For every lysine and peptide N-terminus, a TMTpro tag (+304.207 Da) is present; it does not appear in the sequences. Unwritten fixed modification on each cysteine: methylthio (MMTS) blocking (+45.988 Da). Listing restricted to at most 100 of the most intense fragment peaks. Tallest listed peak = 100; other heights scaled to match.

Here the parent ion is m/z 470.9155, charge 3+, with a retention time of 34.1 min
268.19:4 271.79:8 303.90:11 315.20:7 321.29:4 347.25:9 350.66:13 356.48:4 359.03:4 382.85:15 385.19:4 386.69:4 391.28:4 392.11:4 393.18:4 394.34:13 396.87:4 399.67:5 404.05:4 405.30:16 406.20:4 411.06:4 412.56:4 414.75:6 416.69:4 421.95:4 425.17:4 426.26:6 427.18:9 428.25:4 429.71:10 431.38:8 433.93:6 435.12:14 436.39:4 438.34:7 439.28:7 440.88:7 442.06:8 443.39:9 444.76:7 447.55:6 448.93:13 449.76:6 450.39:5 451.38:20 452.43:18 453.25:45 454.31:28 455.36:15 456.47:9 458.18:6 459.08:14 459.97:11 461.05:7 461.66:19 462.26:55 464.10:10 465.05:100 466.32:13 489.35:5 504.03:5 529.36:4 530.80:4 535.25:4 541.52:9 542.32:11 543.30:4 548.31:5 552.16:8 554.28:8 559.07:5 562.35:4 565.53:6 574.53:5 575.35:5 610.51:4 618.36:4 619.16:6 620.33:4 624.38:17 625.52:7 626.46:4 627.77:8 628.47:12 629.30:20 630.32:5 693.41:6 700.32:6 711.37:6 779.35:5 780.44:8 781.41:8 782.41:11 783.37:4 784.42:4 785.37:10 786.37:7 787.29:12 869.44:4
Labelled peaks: 405.30 -> y3+ +TER, 542.32 -> y4+ +H, 271.79 -> y4++, 629.30 -> y5+ +S, 700.32 -> y6+ +A, 350.66 -> y6++, 787.29 -> y7+ +S, 394.34 -> y7++, 429.71 -> y8++ +A, 624.38 -> b3+ +FTA, 711.37 -> b4+ +S, 782.41 -> b5+ +A, 869.44 -> b6+ +S, 382.85 -> b5-H2O++, 465.05 -> parent-H2O+++, 406.20 -> y3+ isotope, 543.30 -> y4+ isotope, 625.52 -> b3+ isotope, 630.32 -> y5+ isotope, 783.37 -> b5+ isotope
Suggested sequence: FTASASHTER (confident, 99%)
Formula: C54[13C]7H96N16[15N]2O20; Calculated mass: 1409.7224 Da; Mass error: +1.6 ppm; Intensity explained: 30%; Backbone bonds with an ion: 6 of 9; Observed mass: 1409.725 Da

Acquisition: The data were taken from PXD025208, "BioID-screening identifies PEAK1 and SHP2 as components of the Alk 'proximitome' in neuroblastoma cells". Taxonomy: Homo sapiens. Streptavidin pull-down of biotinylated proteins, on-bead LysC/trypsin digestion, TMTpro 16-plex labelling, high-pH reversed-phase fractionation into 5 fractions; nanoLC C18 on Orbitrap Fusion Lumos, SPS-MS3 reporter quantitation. Recorded for this sample: strain: neuroblastoma cell line expressing inducible ALK-BirA*; material: cells; extract: streptavidin pull-down of biotinylated proteins. The sample was digested using trypsin. The peptide ions were fragmented by CID; the mass spectrometer was Orbitrap Fusion Lumos. Fragment masses are of low resolution, good to about 0.5 m/z.